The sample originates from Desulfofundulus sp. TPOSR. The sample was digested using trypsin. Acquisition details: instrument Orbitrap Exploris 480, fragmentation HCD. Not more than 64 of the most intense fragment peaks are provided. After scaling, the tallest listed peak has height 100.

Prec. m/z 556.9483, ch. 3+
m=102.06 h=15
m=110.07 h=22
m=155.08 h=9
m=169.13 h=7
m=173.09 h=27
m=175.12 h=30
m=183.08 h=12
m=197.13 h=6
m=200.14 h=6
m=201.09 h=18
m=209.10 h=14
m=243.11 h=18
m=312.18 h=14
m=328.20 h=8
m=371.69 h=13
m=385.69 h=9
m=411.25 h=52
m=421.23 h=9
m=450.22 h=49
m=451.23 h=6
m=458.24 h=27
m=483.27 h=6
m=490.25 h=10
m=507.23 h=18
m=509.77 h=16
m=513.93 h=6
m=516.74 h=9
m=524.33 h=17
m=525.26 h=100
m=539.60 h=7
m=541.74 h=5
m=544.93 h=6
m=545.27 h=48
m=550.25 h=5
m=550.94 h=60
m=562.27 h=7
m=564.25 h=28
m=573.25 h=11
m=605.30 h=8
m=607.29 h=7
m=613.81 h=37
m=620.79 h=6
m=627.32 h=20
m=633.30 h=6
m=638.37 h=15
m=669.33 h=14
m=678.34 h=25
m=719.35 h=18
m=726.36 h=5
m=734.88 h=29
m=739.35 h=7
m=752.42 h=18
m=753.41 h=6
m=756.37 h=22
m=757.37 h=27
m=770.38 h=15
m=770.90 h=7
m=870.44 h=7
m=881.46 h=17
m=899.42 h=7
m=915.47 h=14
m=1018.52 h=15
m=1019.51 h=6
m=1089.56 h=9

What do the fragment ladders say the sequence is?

With m/z 556.9483 and charge 3+, the precursor has a neutral mass of 1667.823 Da.

y ladder, starting at 19.018 for water plus a proton, read from the C-terminus:
y1 175.12: +156.10 = R
y2 312.18: +137.06 = H
y3 411.25: +99.07 = V
y4 524.33: +113.08 = L/I
y5 638.37: +114.04 = N
y6 752.42: +114.05 = N
y7 881.46: +129.04 = E
y8 1018.52: +137.06 = H
y9 1089.56: +71.04 = A
From: last y ion; to: whole peptide (MH+); difference: 579.27 = an open gap

Result: <579.27>AHENNLVHR, incomplete where a mass is shown. Mass does not tell L from I, so L stands for either.

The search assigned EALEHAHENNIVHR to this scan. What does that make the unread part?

The gap of 579.27 is EALEH, calculated 579.265.
Its calculated mass is 1667.813 Da, and the precursor gives 1667.823.

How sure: 99%
Explained peaks: 102.06 [a1], 110.07 [immonium H], 173.09 [a2], 175.12 [y1], 183.08 [b2-H2O], 201.09 [b2], 209.10 [HA internal], 312.18 [y2], 385.69 [b7-H2O 2+], 411.25 [y3], 490.25 [y12 3+], 507.23 [b9-H2O 2+], 509.77 [y8 2+], 513.93 [y13 3+], 524.33 [y4], 550.94 [prec-H2O 3+], 562.27 [b5-H2O], 564.25 [b10-H2O 2+], 573.25 [b10 2+], 605.30 [y10-NH3 2+], 613.81 [y10 2+], 620.79 [b11-H2O 2+], 633.30 [b6-H2O], 638.37 [y5], 669.33 [y11-H2O 2+], 678.34 [y11 2+], 726.36 [y12-NH3 2+], 734.88 [y12 2+], 739.35 [b13-NH3 2+], 752.42 [y6], 881.46 [y7], 1018.52 [y8], 1089.56 [y9]